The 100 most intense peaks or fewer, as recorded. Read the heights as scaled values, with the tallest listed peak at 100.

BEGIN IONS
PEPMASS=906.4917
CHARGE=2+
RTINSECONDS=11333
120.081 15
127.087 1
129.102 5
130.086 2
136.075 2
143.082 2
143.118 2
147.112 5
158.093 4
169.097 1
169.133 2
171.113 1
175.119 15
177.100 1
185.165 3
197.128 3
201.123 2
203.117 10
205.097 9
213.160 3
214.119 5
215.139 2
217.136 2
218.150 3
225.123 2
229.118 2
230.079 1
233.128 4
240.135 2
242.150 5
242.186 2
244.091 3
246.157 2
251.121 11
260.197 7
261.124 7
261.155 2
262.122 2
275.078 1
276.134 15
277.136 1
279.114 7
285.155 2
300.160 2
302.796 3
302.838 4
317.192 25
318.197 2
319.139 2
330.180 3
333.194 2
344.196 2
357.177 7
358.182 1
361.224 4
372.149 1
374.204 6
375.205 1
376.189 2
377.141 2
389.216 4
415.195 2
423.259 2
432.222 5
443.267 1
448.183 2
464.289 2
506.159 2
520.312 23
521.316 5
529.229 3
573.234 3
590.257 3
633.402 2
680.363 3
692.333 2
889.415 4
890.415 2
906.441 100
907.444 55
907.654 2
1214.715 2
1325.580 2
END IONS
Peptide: FMLQDLLGNFIPYLK
Confidence: 0.90
Alternatives: nothing close
Formula: C88H134N18O21S; Monoisotopic mass: 1810.9692 Da; Mass error: -0.2 ppm; Matched intensity: 24%; Bond coverage: 6 of 14; Protein's organism: Proteus mirabilis; Measured neutral mass: 1810.969 Da; Order taken from the database: F1-M2, L3-F10
Explained peaks:
- immonium F, 120.081
- y1-H2O, 129.102
- y1-NH3, 130.086
- immonium Y, 136.075
- y1, 147.112
- y2-H2O, 242.186
- a2, 251.121
- y2, 260.197
- b2, 279.114
- internal LGN, 285.155
- internal GNF, 319.139
- internal LQD, 357.177
- internal LQD isotope, 358.182
- internal IPY, 374.204
- internal NFI, 375.205
- y3, 423.259
- internal LGNF, 432.222
- y4, 520.312
- y4 isotope, 521.316
- y5, 633.402
Further peaks fit a co-eluting peptide: FGALVELNC[Carbamidomethyl]ETDFVAK (2+, m/z 906.94): b2 205.097, y2 218.150, b3 276.134, b4 389.216, y4 464.289, y6 680.363

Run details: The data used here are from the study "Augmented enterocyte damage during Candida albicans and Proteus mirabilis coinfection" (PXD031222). Organisms in this study: Candida albicans and Proteus mirabilis HI4320. Sample conditions: strain: HI4320; medium: KBM cell culture medium; treatment: none (unconditioned medium); time: 5 h. The peptides come from proteins digested with trypsin. Analysis was carried out on Q Exactive HF.